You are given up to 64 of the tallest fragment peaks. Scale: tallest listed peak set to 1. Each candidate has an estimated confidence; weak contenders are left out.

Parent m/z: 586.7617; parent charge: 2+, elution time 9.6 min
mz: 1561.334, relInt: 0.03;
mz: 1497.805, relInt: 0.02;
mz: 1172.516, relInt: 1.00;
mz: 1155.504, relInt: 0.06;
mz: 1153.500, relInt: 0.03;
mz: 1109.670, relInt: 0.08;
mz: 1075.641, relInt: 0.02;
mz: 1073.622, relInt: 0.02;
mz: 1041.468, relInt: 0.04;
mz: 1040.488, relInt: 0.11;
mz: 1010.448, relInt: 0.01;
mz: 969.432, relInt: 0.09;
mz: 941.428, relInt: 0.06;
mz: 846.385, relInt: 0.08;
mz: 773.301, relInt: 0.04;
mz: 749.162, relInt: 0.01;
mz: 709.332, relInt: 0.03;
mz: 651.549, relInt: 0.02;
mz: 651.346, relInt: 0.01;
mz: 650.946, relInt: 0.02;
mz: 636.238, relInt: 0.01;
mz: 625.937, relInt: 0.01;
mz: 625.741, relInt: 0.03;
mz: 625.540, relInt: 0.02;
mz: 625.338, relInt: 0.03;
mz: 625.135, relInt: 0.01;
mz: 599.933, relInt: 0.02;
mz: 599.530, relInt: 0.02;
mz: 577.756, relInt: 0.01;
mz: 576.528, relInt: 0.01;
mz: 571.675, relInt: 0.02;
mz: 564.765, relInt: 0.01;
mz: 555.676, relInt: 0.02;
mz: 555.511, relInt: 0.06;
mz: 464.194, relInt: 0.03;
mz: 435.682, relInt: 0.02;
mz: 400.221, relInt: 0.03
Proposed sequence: YYHGDHPVAN, 0.99
Calculated mass: 1171.5047 Da
Mass error: +3.6 ppm
Explained intensity: 66%
Cleavages seen: 6 of 9
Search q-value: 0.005
Neutral mass: 1171.509 Da
Order not shown by the fragments: G4-D5, A9-N10
What each peak is: y4 (400.22), b7++ (435.68), b3 (464.19), p-H2O++ (577.76), b5 (636.24), y7 (709.33), b6 (773.30), y8 (846.39), a8 (941.43), b8 (969.43), p (1172.52)

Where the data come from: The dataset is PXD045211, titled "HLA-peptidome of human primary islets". The sample was obtained from Homo sapiens. Recorded for this sample: material: pancreatic islets; clinical group: non-diabetic donor; treatment: none (untreated); extract: HLA class I-bound peptides (W6/32 immunoprecipitation). Enzyme field: none; sample not digested. Mass spectrometer used: timsTOF SCP.